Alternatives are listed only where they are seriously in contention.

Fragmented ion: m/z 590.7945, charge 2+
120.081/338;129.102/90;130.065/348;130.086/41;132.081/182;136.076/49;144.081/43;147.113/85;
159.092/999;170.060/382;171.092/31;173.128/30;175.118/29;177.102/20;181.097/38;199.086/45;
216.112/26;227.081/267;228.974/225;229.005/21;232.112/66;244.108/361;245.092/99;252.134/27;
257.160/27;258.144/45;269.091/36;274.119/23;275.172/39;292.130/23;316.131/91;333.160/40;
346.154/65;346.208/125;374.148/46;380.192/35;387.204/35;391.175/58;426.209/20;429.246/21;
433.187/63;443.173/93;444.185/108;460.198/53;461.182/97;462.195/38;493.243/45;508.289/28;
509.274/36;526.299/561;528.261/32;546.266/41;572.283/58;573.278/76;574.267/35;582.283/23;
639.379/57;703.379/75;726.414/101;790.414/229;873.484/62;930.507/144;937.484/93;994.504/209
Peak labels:
159.092 → imm. W
526.299 → y5-CH4SO
244.108 → b2
120.081 → imm. F
790.414 → y7
994.504 → y9
930.507 → y9-CH4SO
346.208 → y3
726.414 → y7-CH4SO
937.484 → y8
316.131 → int(PM(+15.99)A)
129.102 → y1-H2O
147.113 → y1
573.278 → b5-H2O
703.379 → y6
873.484 → y8-CH4SO
391.175 → b3
639.379 → y6-CH4SO
460.198 → b4-H2O
493.243 → y4
258.144 → y2-NH3
130.086 → y1-NH3
275.172 → y2
257.160 → y2-H2O
216.112 → a2
274.119 → int(GFS-H2O)
292.130 → int(GFS)
582.283 → precursor-NH3²⁺
429.246 → y4-CH4SO
Best match: WGFSIPM(+15.99)AQK
Reliability: 50%
Lower-ranked matches: WGFSLPM(+15.99)AQK [50%]

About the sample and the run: Sample conditions: organism: Metallosphaera javensis and Candidatus Micrarchaeota ARM-1; material: whole cells; treatment: co-culture with symbiont ARM-1. Digestion enzyme: trypsin. The measurements used Orbitrap Exploris 480 as the mass spectrometer and HCD for fragmentation.